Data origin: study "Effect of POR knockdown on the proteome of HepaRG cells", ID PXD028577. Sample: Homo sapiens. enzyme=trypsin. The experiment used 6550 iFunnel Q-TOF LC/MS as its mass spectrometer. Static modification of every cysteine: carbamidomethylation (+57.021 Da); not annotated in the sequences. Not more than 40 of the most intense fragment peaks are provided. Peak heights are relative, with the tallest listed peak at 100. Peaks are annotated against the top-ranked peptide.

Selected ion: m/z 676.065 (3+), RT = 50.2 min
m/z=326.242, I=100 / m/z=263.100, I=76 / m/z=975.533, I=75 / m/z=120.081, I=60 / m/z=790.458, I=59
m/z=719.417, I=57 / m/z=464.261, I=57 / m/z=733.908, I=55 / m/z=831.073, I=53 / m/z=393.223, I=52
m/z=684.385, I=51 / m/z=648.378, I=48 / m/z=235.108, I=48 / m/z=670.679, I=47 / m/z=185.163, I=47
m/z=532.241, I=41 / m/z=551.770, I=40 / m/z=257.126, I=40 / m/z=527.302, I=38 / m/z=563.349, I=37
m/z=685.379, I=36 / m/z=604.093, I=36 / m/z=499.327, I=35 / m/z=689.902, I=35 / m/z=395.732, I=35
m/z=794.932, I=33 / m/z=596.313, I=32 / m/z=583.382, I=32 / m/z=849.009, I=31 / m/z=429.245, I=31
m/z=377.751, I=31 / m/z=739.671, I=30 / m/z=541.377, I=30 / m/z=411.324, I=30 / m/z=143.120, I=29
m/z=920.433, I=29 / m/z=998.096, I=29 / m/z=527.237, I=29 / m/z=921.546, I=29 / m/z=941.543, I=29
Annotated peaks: 393.223 is y3 | 464.261 is y4 | 648.378 is y6 | 719.417 is y7 | 790.458 is y8 | 395.732 is y8^2+ | 975.533 is y10 | 326.242 is b3 | 921.546 is b10-NH3 | 185.163 is a2 | 257.126 is internal AQG | 120.081 is F immonium
Candidate: VIILTAAAQGIGQAAALAFAR [0.90]
Modifications: none
Elemental formula: C92H156N26O25
Theoretical neutral mass: 2025.1735 Da
Bonds covered: 7 of 20
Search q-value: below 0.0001
Protein's organism: Homo sapiens
Neutral mass: 2025.173 Da